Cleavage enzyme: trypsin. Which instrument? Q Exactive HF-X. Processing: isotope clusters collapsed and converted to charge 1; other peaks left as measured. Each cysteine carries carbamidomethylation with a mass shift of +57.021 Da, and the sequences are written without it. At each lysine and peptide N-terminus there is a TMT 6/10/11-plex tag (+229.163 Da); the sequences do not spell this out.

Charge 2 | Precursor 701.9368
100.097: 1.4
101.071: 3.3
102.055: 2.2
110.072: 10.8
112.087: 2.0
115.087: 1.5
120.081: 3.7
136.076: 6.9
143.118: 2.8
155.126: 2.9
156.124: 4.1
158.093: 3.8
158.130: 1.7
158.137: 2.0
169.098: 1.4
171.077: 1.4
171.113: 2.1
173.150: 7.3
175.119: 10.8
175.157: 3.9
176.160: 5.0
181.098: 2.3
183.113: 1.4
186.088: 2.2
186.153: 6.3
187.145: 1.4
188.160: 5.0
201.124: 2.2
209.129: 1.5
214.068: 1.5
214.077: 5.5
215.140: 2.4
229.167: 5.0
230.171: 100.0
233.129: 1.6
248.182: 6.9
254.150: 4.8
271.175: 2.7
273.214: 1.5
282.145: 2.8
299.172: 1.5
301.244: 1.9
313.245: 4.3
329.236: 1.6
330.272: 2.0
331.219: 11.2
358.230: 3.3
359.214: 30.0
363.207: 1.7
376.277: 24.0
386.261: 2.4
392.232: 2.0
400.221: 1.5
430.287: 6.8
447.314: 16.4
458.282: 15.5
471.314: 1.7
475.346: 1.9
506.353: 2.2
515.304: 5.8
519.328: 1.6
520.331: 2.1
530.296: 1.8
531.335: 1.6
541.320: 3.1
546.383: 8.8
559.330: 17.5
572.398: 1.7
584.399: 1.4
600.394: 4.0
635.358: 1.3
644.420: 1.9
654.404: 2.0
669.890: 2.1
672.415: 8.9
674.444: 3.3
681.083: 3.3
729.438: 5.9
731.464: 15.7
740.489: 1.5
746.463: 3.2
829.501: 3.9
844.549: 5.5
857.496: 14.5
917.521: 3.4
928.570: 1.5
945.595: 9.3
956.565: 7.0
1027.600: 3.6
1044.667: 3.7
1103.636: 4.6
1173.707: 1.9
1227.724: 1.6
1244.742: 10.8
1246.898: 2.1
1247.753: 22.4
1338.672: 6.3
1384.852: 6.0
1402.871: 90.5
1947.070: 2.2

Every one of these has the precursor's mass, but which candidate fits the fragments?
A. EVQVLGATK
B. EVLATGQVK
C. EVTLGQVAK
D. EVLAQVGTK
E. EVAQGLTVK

C: EVTLGQVAK.

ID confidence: 99%
Ions assigned: Imm-Q at 101.071, Imm-E at 102.055, tag ion at 230.171, internal LGQ at 299.172, a1 at 331.219, b1 at 359.214, y1 at 376.277, internal TLGQ at 400.221, a2 at 430.287, y2 at 447.314, b2 at 458.282, a3 at 531.335, b3-H2O at 541.320, y3 at 546.383, b3 at 559.330, a4 at 644.420, b4-H2O at 654.404, b4 at 672.415, y4 at 674.444, b5 at 729.438, y5 at 731.464, a6 at 829.501, y6 at 844.549, b6 at 857.496, y7-NH3 at 928.570, y7 at 945.595, b7 at 956.565, b8 at 1027.600, y8 at 1044.667, precursor at 1402.871